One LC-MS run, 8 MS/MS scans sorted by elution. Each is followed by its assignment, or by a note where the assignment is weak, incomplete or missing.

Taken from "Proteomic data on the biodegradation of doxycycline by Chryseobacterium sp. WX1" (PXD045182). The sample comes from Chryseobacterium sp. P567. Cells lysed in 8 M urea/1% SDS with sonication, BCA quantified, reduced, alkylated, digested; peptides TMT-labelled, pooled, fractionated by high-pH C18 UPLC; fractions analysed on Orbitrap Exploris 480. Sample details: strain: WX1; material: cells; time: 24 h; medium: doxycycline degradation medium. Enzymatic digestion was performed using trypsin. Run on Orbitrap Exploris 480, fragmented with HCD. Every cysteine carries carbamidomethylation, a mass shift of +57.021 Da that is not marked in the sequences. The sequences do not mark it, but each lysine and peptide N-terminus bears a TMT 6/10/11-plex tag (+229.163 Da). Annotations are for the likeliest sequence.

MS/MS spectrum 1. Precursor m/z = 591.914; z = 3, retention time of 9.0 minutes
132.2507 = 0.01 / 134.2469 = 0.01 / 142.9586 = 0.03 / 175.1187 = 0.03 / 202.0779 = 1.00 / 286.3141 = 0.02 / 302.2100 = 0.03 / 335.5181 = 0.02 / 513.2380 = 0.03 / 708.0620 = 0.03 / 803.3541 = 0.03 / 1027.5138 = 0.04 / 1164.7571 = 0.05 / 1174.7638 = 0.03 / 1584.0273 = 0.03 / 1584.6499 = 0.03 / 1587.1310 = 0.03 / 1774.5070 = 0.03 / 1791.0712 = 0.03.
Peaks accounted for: no assignments
Match: no reliable match
Neutral mass: 1772.720 Da

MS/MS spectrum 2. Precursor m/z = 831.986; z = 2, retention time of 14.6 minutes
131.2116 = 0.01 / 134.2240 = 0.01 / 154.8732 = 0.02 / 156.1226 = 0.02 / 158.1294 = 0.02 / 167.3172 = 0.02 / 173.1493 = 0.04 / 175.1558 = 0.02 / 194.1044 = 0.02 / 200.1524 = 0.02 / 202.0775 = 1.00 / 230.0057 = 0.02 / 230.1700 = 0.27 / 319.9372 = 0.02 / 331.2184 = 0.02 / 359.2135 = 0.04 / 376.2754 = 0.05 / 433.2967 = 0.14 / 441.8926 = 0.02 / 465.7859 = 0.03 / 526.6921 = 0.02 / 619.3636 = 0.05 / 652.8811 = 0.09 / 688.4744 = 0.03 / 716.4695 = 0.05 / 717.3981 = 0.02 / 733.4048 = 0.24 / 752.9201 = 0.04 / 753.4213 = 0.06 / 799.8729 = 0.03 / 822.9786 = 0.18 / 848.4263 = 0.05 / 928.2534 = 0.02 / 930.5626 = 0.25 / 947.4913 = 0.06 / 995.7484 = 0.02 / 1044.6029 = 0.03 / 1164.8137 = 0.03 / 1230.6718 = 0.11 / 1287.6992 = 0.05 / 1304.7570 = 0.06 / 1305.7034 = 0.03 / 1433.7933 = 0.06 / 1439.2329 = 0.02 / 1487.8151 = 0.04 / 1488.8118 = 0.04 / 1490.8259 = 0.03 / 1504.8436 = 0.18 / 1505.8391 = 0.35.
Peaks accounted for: {"y1 +K": 376.2754, "y2 +G": 433.2967, "y4 +GE": 619.3636, "y5 +N": 733.4048, "y6 +D": 848.4263, "y7 +V": 947.4913, "y8 +K": 1304.7570, "y8²⁺": 652.8811, "b1 +E": 359.2135, "b2 +K": 716.4695, "b4 +VD": 930.5626, "b4²⁺": 465.7859, "b5 +N": 1044.6029, "b7 +GE": 1230.6718, "b8 +G": 1287.6992, "a1": 331.2184, "a2": 688.4744, "p-H2O²⁺": 822.9786, "whole tag": 230.1700}
Match: EKVDNGEGK (prob. 0.95)
Intensity explained: 44%
Bonds covered: 7 of 8
Neutral mass: 1661.957 Da
Residues the ladder does not order: G6-E7

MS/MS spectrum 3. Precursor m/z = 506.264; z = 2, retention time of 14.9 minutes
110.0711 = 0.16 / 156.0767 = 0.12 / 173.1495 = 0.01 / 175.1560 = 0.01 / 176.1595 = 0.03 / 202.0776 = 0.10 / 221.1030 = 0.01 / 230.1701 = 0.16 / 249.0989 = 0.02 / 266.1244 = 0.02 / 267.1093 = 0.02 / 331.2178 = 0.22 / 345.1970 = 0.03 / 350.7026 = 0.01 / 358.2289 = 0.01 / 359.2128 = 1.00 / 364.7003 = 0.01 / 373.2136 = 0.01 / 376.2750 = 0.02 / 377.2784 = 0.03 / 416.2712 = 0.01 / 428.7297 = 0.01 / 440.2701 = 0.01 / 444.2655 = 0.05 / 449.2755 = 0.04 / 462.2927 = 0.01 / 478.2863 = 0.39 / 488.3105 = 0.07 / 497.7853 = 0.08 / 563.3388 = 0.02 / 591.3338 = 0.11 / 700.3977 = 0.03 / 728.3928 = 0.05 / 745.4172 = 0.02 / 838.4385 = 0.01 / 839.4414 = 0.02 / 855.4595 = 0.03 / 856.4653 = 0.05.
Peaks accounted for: no assignments
Match: no peptide assigned
Neutral mass: 1010.513 Da

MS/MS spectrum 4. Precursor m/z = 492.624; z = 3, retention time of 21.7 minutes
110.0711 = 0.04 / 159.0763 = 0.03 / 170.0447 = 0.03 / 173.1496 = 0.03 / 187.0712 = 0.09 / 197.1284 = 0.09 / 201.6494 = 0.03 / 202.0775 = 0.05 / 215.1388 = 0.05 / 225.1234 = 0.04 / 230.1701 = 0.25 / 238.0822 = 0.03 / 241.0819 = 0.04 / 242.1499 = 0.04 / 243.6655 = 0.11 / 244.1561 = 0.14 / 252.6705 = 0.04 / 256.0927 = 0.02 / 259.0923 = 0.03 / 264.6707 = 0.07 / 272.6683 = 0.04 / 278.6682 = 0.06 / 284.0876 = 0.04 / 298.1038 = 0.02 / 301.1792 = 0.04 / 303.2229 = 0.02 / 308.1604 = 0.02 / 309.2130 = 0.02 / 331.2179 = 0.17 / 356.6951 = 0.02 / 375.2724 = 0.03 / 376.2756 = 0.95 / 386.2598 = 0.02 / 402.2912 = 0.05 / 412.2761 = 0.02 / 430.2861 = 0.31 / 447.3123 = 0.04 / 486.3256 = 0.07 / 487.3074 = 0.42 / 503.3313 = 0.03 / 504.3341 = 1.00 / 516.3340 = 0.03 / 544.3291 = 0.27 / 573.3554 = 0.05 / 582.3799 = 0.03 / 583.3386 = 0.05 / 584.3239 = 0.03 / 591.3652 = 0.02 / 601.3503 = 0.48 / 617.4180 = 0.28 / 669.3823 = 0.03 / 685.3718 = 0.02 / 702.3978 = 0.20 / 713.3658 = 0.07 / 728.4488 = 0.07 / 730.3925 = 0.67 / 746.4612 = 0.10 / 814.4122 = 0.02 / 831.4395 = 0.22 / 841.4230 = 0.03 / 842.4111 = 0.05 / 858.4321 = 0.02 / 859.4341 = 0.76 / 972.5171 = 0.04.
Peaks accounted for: {"y1 +K": 376.2756, "y2 +Q": 504.3341, "y2²⁺": 252.6705, "y3 +L": 617.4180, "y3²⁺": 309.2130, "y4 +E": 746.4612, "b1 +T": 331.2179, "b2 +V": 430.2861, "b3 +N": 544.3291, "b4 +G": 601.3503, "b5 +E": 730.3925, "b6 +E": 859.4341, "b7 +L": 972.5171, "y2-H2O": 486.3256, "y2-NH3": 487.3074, "y2-NH3²⁺": 244.1561, "y4-H2O": 728.4488, "b2-H2O": 412.2761, "b4-H2O": 583.3386, "b4-NH3": 584.3239, "b5-NH3": 713.3658, "b6-H2O": 841.4230, "b6-NH3": 842.4111, "a1": 303.2229, "a2": 402.2912, "a3": 516.3340, "a4": 573.3554, "a5": 702.3978, "a6": 831.4395, "GE-CO internal": 159.0763, "GE internal": 187.0712, "EE-H2O internal": 241.0819, "LQ internal": 242.1499, "EE internal": 259.0923, "whole tag": 230.1701}
Match: TVNGEELQK (prob. 0.90)
Intensity explained: 86%
Bonds covered: 8 of 8
Neutral mass: 1474.850 Da
Residues the ladder does not order: none

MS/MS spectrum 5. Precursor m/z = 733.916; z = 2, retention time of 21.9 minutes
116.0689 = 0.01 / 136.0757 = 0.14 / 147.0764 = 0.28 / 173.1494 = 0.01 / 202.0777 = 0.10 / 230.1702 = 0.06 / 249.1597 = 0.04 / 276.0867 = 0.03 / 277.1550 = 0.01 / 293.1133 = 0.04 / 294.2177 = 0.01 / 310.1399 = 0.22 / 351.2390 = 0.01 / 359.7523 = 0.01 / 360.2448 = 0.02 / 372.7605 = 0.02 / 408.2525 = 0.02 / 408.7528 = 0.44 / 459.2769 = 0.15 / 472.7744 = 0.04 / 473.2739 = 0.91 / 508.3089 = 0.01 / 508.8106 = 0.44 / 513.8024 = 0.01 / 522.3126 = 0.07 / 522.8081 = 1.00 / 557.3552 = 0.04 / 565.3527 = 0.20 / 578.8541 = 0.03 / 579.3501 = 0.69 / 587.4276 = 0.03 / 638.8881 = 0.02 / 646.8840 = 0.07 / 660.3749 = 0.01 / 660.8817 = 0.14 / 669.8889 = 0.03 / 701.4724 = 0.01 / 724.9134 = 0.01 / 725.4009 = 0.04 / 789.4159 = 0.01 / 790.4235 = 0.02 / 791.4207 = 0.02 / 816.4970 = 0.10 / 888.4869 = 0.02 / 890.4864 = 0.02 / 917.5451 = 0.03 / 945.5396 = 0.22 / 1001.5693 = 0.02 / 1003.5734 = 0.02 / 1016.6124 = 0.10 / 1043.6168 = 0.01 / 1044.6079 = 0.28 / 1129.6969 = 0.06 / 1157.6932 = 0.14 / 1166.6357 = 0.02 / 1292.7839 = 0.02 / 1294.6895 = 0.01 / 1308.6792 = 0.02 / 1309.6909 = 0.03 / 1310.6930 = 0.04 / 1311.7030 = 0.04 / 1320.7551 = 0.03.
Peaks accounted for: {"y1 +Q": 147.0764, "y2 +Y": 310.1399, "b1 +K": 587.4276, "b2 +N": 701.4724, "b3 +D": 816.4970, "b4 +E": 945.5396, "b4²⁺": 473.2739, "b5 +V": 1044.6079, "b5²⁺": 522.8081, "b6 +I": 1157.6932, "b6²⁺": 579.3501, "b7 +Y": 1320.7551, "b7²⁺": 660.8817, "y2-NH3": 293.1133, "b5-H2O²⁺": 513.8024, "a4": 917.5451, "a5": 1016.6124, "a6": 1129.6969, "p-H2O²⁺": 724.9134, "p-NH3²⁺": 725.4009, "IY-CO internal": 249.1597, "IY internal": 277.1550, "Imm-Y": 136.0757, "whole tag": 230.1702}
Match: KNDEVIYQ (prob. 0.95)
Intensity explained: 69%
Bonds covered: 7 of 7
Neutral mass: 1465.817 Da
Residues the ladder does not order: none

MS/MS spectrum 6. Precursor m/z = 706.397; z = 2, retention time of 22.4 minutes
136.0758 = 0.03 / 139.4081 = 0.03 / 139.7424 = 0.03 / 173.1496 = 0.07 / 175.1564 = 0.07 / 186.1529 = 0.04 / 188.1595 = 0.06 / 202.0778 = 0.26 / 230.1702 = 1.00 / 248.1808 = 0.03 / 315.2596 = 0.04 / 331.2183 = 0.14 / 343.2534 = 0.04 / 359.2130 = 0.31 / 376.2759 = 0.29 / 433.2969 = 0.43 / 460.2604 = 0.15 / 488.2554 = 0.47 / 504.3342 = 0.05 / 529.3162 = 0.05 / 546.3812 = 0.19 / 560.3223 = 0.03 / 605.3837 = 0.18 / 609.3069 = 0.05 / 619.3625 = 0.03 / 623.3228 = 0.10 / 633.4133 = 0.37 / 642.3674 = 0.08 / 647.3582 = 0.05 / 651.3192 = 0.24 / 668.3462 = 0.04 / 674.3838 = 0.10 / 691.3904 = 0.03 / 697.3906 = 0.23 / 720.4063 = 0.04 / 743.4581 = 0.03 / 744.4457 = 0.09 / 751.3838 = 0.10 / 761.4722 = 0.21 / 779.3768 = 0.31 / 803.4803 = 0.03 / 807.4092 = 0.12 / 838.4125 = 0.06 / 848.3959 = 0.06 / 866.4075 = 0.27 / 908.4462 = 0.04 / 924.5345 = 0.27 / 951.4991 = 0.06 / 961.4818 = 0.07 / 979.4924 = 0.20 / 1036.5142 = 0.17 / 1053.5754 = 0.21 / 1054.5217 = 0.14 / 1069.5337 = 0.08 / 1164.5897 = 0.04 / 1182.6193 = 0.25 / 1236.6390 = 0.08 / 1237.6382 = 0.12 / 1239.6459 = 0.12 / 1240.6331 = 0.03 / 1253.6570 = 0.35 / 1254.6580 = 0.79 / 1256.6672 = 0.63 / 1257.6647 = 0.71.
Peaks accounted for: {"y1 +K": 376.2759, "y2 +Q": 504.3342, "y3 +T": 605.3837, "y4 +D": 720.4063, "y7 +GEY": 1069.5337, "b1 +I": 343.2534, "b3 +GE": 529.3162, "b5 +YD": 807.4092, "b6 +T": 908.4462, "b7 +Q": 1036.5142, "a1": 315.2596, "p-H2O²⁺": 697.3906, "Imm-Y": 136.0758, "whole tag": 230.1702}
Match: IGEYDTQK (prob. 0.85)
Intensity explained: 21%
Bonds covered: 6 of 7
Neutral mass: 1410.779 Da
Residues the ladder does not order: G2-E3

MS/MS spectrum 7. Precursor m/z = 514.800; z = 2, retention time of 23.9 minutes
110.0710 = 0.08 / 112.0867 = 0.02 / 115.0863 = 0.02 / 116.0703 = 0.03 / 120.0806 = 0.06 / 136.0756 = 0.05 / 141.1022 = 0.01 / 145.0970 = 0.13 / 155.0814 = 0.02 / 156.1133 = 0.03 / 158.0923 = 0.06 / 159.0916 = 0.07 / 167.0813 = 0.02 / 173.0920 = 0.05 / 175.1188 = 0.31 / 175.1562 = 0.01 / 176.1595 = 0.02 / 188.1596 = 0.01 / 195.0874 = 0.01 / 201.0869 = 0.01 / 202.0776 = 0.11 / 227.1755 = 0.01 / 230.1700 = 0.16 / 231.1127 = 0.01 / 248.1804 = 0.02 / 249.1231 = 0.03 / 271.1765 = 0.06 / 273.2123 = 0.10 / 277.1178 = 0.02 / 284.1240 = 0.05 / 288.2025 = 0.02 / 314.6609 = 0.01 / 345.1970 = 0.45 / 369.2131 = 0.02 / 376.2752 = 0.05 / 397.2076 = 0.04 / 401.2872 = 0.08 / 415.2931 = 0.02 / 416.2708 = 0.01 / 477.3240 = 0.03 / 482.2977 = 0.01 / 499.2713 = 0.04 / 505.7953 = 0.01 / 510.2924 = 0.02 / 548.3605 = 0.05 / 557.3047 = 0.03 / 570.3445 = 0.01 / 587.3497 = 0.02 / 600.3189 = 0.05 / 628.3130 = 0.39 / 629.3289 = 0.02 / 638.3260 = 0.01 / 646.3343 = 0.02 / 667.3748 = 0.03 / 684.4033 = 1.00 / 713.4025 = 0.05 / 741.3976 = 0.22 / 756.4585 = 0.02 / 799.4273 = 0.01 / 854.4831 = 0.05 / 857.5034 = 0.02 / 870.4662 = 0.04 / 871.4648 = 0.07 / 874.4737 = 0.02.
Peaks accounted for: {"y1 +R": 175.1188, "y2 +L": 288.2025, "y3 +I": 401.2872, "y5 +GE": 587.3497, "y6 +P": 684.4033, "b1 +D": 345.1970, "b3 +PG": 499.2713, "b4 +E": 628.3130, "b5 +I": 741.3976, "b6 +L": 854.4831, "y1-NH3": 158.0923, "y2-NH3": 271.1765, "y6-NH3": 667.3748, "a4": 600.3189, "a5": 713.4025, "p-H2O²⁺": 505.7953, "PG internal": 155.0814, "IL internal": 227.1755, "PGE internal": 284.1240, "PGEI internal": 397.2076, "PGEIL internal": 510.2924, "Imm-R-NH3": 112.0867, "whole tag": 230.1700}
Match: DPGEILR (prob. 0.85)
Intensity explained: 70%
Bonds covered: 6 of 6
Neutral mass: 1027.585 Da
Residues the ladder does not order: none

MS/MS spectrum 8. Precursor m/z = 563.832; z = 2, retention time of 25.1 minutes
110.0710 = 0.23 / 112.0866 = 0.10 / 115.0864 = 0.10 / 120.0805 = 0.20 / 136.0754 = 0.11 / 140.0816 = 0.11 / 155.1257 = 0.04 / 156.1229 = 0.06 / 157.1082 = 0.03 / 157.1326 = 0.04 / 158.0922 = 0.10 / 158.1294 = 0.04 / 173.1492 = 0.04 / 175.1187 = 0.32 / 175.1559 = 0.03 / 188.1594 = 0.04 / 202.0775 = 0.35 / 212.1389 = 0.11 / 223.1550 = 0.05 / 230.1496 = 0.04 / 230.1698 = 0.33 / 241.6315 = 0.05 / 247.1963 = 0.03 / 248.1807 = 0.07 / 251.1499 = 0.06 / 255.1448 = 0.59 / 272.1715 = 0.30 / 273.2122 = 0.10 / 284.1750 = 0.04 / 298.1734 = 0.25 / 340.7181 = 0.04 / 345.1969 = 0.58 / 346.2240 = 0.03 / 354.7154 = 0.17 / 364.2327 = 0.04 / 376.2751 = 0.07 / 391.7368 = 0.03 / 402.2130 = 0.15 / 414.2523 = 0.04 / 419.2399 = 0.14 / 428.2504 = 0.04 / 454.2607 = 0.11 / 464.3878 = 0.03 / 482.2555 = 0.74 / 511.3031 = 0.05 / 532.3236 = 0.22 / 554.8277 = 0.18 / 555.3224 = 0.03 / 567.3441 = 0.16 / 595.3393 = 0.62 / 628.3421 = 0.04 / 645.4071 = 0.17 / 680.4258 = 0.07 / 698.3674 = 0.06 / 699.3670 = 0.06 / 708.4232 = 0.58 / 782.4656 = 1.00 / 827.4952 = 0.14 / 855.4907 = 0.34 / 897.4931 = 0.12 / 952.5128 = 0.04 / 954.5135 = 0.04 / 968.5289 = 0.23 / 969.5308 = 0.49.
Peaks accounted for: {"y1 +R": 175.1187, "y2 +P": 272.1715, "y3 +F": 419.2399, "y4 +L": 532.3236, "y5 +I": 645.4071, "y6 +H": 782.4656, "y6²⁺": 391.7368, "b1 +D": 345.1969, "b2 +H": 482.2555, "b3 +I": 595.3393, "b4 +L": 708.4232, "b4²⁺": 354.7154, "b5 +F": 855.4907, "b5²⁺": 428.2504, "y1-H2O": 157.1082, "y1-NH3": 158.0922, "y2-NH3": 255.1448, "y3-NH3": 402.2130, "a2": 454.2607, "a3": 567.3441, "a4": 680.4258, "a5": 827.4952, "p-H2O²⁺": 554.8277, "p-NH3²⁺": 555.3224, "HI-CO internal": 223.1550, "HI internal": 251.1499, "HIL internal": 364.2327, "HILF internal": 511.3031, "Imm-H": 110.0710, "Imm-R-NH3": 112.0866, "Imm-F": 120.0805, "whole tag": 230.1698}
Match: DHILFPR (prob. 0.90)
Intensity explained: 73%
Bonds covered: 6 of 6
Neutral mass: 1125.649 Da
Residues the ladder does not order: none